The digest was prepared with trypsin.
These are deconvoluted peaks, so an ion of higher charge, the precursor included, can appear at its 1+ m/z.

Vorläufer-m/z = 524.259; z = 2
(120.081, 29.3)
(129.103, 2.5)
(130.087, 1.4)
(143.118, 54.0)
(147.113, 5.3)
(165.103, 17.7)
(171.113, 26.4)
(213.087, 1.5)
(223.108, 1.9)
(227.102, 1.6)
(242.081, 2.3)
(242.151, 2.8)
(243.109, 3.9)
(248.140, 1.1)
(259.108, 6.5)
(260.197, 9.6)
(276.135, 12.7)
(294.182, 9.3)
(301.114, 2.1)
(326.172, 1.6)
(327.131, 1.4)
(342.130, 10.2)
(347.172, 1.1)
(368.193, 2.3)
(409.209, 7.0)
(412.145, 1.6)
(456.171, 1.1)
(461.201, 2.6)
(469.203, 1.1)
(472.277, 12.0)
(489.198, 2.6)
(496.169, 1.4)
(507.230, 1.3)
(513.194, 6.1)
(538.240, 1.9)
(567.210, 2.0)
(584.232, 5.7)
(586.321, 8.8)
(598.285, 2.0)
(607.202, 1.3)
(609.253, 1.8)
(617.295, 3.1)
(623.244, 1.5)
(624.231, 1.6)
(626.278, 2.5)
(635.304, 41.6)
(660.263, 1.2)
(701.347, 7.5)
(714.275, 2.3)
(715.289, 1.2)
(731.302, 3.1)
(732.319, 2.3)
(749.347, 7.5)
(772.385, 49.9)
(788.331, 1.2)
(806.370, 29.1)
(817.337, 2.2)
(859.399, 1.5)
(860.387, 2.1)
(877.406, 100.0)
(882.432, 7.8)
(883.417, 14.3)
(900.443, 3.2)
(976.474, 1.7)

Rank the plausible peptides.
FQADNPDIK (confident)

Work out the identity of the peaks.
y1 147.113, y2 260.197, y4 472.277, y5 586.321, y6 701.347, y7 772.385, y8 900.443, b2 276.135, b3 347.172, y1-H2O 129.103, y1-NH3 130.087, y8-H2O 882.432, y8-NH3 883.417, b2-NH3 259.108, a2 248.140, internal-ADN 301.114, internal-PDI 326.172, internal-DNP 327.131, imm F 120.081

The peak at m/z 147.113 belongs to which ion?
The ion y1 accounts for m/z 147.113: the last residue (K), charge 1+.

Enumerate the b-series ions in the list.
b2 and b3.

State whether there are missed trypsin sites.
There are none.

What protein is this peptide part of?
Cytochrome c oxidase subunit 4 (LOC113493724, A0A7E5VGR7, Trichoplusia ni), residues 61 to 69.